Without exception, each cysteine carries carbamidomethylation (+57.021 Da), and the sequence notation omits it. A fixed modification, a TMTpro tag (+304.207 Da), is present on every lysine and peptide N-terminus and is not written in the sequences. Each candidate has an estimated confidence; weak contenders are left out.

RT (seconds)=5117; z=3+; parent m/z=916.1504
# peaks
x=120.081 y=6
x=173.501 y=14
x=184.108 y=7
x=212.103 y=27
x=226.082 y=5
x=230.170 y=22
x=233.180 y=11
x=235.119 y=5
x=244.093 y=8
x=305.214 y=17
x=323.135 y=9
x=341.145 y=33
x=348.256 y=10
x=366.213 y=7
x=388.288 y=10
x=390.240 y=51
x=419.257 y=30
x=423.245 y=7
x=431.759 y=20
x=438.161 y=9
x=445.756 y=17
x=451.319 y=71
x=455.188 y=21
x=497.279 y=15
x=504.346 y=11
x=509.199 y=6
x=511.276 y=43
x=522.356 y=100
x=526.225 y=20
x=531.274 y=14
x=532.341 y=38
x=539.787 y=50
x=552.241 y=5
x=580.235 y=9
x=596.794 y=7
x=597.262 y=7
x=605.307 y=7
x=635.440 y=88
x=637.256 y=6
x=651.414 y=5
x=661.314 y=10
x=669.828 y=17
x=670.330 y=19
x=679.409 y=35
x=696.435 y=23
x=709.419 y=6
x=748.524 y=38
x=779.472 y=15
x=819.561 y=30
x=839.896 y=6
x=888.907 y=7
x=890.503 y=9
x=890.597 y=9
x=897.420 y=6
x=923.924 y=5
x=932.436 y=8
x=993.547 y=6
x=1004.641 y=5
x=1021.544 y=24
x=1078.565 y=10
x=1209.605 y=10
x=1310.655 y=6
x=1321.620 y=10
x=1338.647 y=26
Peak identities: 522.36 [y2], 635.44 [y3], 451.32 [y1], 748.52 [y4], 532.34 [b2], 679.41 [b3], 341.15 [internal-EPN], 819.56 [y5], 419.26 [b1], 1338.65 [b9-CH4SO], 1021.54 [b6-CH4SO], 455.19 [internal-PNEN], 526.23 [internal-PNENA], 305.21 [whole tag], 504.35 [a2], 1209.61 [b8-CH4SO], 1078.57 [b7-CH4SO], 323.14 [internal-EPN-H2O], 890.60 [y6], 597.26 [internal-PNENAA], 120.08 [F immonium], 651.41 [a3], 1004.64 [y7]
ID: NLFMQM(+15.99)GMEPNENAAIIAK 0.40; else NLFM(+15.99)QMGMEPNENAAIIAK 0.35; else NLFMQMGM(+15.99)EPNENAAIIAK 0.15
Source protein: Neurabin-1 (Ppp1r9a, O35867) | Location: 68-86

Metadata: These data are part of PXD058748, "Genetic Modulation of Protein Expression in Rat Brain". The sample analysed here came from Rattus norvegicus. Digestion was done with trypsin. Instrument: Orbitrap Fusion, HCD.